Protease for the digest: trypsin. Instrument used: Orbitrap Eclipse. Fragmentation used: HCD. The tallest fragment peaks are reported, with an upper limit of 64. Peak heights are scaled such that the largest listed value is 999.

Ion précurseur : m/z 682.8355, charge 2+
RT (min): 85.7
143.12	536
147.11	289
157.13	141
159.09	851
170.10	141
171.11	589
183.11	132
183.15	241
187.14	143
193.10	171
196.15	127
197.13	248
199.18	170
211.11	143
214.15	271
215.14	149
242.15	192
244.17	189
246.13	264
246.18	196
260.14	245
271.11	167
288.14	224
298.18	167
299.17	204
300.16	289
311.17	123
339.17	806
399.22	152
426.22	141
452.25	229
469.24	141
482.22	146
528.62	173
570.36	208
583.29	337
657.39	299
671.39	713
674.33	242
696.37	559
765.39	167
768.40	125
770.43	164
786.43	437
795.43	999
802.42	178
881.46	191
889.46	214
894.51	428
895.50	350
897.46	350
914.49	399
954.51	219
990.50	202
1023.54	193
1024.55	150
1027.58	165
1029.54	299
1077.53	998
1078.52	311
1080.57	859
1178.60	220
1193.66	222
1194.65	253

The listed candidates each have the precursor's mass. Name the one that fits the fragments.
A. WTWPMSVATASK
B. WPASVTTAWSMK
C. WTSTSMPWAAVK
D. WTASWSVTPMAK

The answer is C.

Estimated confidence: 99%
Fragment annotation: 147.11 = y1, 246.18 = y2, 671.39 = y6, 802.42 = y7, 889.46 = y8, 990.50 = y9, 1077.53 = y10, 1178.60 = y11, 288.14 = b2, 260.14 = a2, 674.33 = precursor-NH3^2+, 159.09 = immonium W
Probable second peptide in the scan: AVLGEVVLYSGTR [z=2] - 171.11 = b2, 583.29 = y5, 696.37 = y6, 795.43 = y7, 1023.54 = y9, 1193.66 = y11